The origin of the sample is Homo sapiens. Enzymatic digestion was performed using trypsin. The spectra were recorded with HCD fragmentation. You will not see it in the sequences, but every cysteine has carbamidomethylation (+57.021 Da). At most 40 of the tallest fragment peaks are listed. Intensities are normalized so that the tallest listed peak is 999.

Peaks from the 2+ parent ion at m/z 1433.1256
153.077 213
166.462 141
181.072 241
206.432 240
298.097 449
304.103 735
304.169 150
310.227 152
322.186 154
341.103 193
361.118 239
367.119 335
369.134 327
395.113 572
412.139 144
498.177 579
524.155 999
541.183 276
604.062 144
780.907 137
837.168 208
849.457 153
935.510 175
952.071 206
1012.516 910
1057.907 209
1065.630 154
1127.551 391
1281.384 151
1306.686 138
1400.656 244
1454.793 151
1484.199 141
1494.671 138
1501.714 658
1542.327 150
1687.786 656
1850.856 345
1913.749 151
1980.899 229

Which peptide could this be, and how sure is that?
(+43.01)-HCAEPFTEYWTCIDYTGQQLFR (confidence 99%)

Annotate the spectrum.
- y2, 322.186
- y7, 849.457
- y8, 1012.516
- y9, 1127.551
- y11, 1400.656
- y12, 1501.714
- y13, 1687.786
- y14, 1850.856
- b1, 181.072
- b2, 341.103
- b3, 412.139
- b4, 541.183
- a1, 153.077
- internal CAE, 361.118

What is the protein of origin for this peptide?
NADH dehydrogenase [ubiquinone] 1 alpha subcomplex subunit 8 (NDUFA8, P51970), residues 77 to 98.

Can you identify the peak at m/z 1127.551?
The peak at m/z 1127.551 is assigned to y9, which represents the last 9 residues (DYTGQQLFR), charge 1+.

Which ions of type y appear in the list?
y2, y7, y8, y9, y11, y12, y13 and y14.